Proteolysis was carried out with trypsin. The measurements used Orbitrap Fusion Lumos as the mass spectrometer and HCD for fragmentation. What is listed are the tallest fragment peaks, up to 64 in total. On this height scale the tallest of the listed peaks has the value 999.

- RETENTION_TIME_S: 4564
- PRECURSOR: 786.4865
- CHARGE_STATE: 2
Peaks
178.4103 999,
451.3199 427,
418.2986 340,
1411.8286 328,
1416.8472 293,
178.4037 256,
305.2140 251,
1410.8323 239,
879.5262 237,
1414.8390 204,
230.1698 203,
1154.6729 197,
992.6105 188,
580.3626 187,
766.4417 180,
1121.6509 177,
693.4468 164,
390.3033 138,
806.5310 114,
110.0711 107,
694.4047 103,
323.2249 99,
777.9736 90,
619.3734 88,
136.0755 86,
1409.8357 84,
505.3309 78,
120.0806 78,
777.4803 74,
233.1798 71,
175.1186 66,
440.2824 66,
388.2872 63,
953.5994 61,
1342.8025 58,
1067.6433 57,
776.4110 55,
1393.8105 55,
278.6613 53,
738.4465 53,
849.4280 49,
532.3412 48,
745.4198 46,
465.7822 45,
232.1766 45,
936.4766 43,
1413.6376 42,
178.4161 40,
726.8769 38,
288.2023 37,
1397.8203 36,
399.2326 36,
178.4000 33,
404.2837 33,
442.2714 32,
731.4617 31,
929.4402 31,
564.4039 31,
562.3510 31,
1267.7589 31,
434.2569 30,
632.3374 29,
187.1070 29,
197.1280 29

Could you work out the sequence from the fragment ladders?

The precursor at m/z 786.4865 with charge 2+ has a neutral mass of 1570.958 Da.

For the y series, read from the C-terminus and start from water plus a proton (19.018):
y1 451.3199: +432.3021 = K(+304.21)
y2 580.3626: +129.0427 = E
y3 693.4468: +113.0842 = L/I
y4 806.5310: +113.0842 = L/I
y5 953.5994: +147.0684 = F
y6 1067.6433: +114.0439 = N
y7 1154.6729: +87.0296 = S
From: last y ion; to: whole peptide (MH+); difference: 417.29 = L/I with the terminal +304.21

b fragments, read from the N-terminus, starting with one proton (1.007):
b1 418.2986: +417.2913 = L/I with the terminal +304.21
b2 505.3309: +87.0323 = S
b3 619.3734: +114.0425 = N
b4 766.4417: +147.0683 = F
b5 879.5262: +113.0845 = L/I
b6 992.6105: +113.0843 = L/I
b7 1121.6509: +129.0404 = E
The last b ion falls 432.30 short of MH+ minus water, which corresponds to K(+304.21)

Peptide match (+304.21)-ISNFLLEK(+304.21); calc. mass 1570.958 Da. Telling L from I takes more than these masses.

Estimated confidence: 99%
Matched peaks: F immonium 120.0806 | tag ion 305.2140 | a1 390.3033 | b1 418.2986 | y1 451.3199 | b2 505.3309 | y2-H2O 562.3510 | y2 580.3626 | b3 619.3734 | y3 693.4468 | a4 738.4465 | b4 766.4417 | p-H2O^2 777.4803 | p-NH3^2 777.9736 | y4 806.5310 | b5 879.5262 | y5 953.5994 | b6 992.6105 | y6 1067.6433 | b7 1121.6509 | y7 1154.6729